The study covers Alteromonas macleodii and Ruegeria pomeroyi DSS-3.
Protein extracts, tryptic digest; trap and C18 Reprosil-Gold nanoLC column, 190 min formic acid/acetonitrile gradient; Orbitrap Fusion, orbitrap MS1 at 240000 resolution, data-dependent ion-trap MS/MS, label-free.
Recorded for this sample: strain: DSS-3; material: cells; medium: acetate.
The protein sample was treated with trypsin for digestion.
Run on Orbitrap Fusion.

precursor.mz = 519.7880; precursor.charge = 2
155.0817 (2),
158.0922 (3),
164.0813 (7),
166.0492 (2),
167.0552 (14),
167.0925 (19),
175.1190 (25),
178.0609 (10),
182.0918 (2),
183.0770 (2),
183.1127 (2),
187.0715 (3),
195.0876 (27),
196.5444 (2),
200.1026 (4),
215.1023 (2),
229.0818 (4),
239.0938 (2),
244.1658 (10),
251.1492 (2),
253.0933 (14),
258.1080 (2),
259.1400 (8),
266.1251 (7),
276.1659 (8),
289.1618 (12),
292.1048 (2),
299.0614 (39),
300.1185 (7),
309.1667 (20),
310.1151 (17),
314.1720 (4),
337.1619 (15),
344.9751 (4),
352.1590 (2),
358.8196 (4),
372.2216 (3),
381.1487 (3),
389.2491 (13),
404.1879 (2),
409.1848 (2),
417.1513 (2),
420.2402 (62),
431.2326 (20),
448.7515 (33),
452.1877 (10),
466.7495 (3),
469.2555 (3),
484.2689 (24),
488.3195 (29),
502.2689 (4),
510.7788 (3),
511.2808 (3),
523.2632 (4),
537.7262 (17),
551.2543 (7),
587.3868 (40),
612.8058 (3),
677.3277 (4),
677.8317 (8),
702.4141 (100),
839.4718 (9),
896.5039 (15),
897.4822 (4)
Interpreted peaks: y1 +R (175.1190), y2 +T (276.1659), y3 +L (389.2491), y4 +V (488.3195), y5 +V (587.3868), y6 +D (702.4141), y7 +H (839.4718), y7^2 (420.2402), y8^2 +G (448.7515), y9^2 +A (484.2689), b3 +AAG (200.1026), b4 +H (337.1619), b5 +D (452.1877), b6 +V (551.2543), y1-NH3 (158.0922), y2-NH3 (259.1400), y3-NH3 (372.2216), b3-H2O (182.0918), a4 (309.1667), a6 (523.2632), precursor-H2O^2 (510.7788), internal GH-CO (167.0925), internal GH (195.0876), internal DV (215.1023), internal HD (253.0933), internal AGH (266.1251), internal GHD (310.1151), internal DVV (314.1720), internal HDV (352.1590), internal AGHD (381.1487), internal GHDV (409.1848), precursor-H2O^2 M+1 (511.2808)
Best hit: AAGHDVVLTR (0.99)
Modified residues: none
Chemical formula: C44H75N15O14
Calculated mass: 1037.5618 Da
Share of listed intensity explained: 71%
Protein match: Thymidylate kinase (tmk, Q5LPV9)
Taxon: Ruegeria pomeroyi